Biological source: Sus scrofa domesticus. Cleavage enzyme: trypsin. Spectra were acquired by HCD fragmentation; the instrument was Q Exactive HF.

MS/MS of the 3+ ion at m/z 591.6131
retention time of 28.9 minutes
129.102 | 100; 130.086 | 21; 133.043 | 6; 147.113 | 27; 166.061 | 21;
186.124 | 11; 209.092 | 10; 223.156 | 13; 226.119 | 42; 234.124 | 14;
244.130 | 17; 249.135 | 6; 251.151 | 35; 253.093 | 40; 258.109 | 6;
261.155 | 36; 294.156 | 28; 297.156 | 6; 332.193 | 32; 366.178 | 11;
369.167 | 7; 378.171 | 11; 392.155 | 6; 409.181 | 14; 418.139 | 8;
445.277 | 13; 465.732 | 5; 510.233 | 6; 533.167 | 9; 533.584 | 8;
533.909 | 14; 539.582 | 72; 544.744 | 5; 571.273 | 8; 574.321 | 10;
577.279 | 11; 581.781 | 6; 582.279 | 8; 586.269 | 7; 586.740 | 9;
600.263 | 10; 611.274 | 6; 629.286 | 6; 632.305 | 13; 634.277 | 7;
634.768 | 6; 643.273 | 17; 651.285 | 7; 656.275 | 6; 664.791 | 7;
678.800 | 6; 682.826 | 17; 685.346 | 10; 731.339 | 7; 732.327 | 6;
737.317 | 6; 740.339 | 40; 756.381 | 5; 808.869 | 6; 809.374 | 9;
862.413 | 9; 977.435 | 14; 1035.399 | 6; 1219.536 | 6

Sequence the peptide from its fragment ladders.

The precursor sits at m/z 591.6131 with charge 3+, so the neutral mass is 1771.817 Da.

In the y series, reading runs from the C-terminus and begins at water plus a proton (19.018):
y1 147.113: +128.095 = K
y2 261.155: +114.042 = N
y3 332.193: +71.038 = A
y4 445.277: +113.084 = L/I
y5 574.321: +129.044 = E
y7 862.413: +288.092 = maybe C(+57.02) + Q; order not shown
y8 977.435: +115.022 = D
From the last y ion to the intact peptide (MH+): 795.39 = an unassigned stretch

b ladder from the N-terminus, baseline proton = 1.007:
b2 294.156: +293.149 = maybe H + R; order not shown
b3 409.181: +115.025 = D
b4 510.233: +101.052 = T
b5 611.274: +101.041 = T

b 611.274 plus y 977.435 differs from the neutral mass plus two protons by 185.12 = maybe G + K; order not shown

These singly charged ions give only part of the sequence: [gap 293.149]DTT[gap 185.12]D[gap 288.092]ELANK. I and L are not distinguished.

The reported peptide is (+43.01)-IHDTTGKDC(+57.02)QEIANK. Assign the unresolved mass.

The gap of 293.149 is (+43.01)-IH, calculated 293.149.
The gap of 185.12 is GK, calculated 185.116.
The gap of 288.092 is C(+57.02)Q, calculated 288.089.
Total: 1771.816 Da calculated, 1771.817 Da from the precursor.

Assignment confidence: probable, 85%
Fragment annotation: {"147.113": "y1", "261.155": "y2", "332.193": "y3", "445.277": "y4", "574.321": "y5", "862.413": "y7", "977.435": "y8", "581.781": "y10²⁺", "632.305": "y11²⁺", "682.826": "y12²⁺", "740.339": "y13²⁺", "808.869": "y14²⁺", "539.582": "y14³⁺", "294.156": "b2", "409.181": "b3", "510.233": "b4", "611.274": "b5", "600.263": "b10²⁺", "130.086": "y1-NH3", "244.130": "y2-NH3", "685.346": "y6-NH3", "731.339": "y13-H2O²⁺", "656.275": "b11-NH3²⁺", "129.102": "a1", "186.124": "int GK", "253.093": "int HD", "258.109": "int QE", "418.139": "int C(+57.02)QE", "533.167": "int DC(+57.02)QE", "133.043": "immonium C(cam)", "582.279": "y10²⁺ iso1", "809.374": "y14²⁺ iso1"}